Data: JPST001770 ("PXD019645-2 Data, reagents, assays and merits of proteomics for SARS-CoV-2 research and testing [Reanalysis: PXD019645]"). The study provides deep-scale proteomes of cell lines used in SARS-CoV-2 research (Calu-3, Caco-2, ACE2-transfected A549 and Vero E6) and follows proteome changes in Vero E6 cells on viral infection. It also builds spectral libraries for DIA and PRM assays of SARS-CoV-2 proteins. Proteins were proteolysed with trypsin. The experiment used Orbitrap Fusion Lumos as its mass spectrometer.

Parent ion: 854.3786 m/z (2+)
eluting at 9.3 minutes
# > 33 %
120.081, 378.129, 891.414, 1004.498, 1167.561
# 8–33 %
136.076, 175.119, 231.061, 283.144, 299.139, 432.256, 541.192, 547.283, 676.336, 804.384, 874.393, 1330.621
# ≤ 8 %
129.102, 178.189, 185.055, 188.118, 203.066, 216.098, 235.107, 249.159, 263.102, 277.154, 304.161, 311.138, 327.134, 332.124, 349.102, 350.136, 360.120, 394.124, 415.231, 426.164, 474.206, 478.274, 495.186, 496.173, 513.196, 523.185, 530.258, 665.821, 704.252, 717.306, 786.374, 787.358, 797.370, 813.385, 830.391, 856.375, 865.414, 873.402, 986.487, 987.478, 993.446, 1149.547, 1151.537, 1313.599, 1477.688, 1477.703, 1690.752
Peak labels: 175.119 = y_1 +R; 304.161 = y_2 +E; 432.256 = y_3 +K; 547.283 = y_4 +D; 804.384 = y_6 +QE; 891.414 = y_7 +S; 1004.498 = y_8 +L; 1167.561 = y_9 +Y; 1330.621 = y_10 +Y; 665.821 = y_10^2; 1477.703 = y_11 +F; 231.061 = b_2 +DD; 378.129 = b_3 +F; 541.192 = b_4 +Y; 704.252 = b_5 +Y; 415.231 = y_3-NH3; 530.258 = y_4-NH3; 786.374 = y_6-H2O; 787.358 = y_6-NH3; 873.402 = y_7-H2O; 874.393 = y_7-NH3; 986.487 = y_8-H2O; 987.478 = y_8-NH3; 1149.547 = y_9-H2O; 1313.599 = y_10-NH3; 360.120 = b_3-H2O; 523.185 = b_4-H2O; 203.066 = a_2; 350.136 = a_3; 513.196 = a_4; 216.098 = int(SQ); 235.107 = int(DF-CO); 249.159 = int(YL-CO); 263.102 = int(DF); 277.154 = int(YL); 283.144 = int(FY-CO); 299.139 = int(YY-CO); 311.138 = int(FY); 327.134 = int(YY); 426.164 = int(DFY); 120.081 = immonium F; 136.076 = immonium Y
Best match: DDFYYLSQEDKER [0.99]
Formula: C75H106N18O28; Precursor mass error: +0.1 ppm; Matched intensity: 92%; Bonds covered: 10 of 12; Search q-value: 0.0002; Neutral mass: 1706.743 Da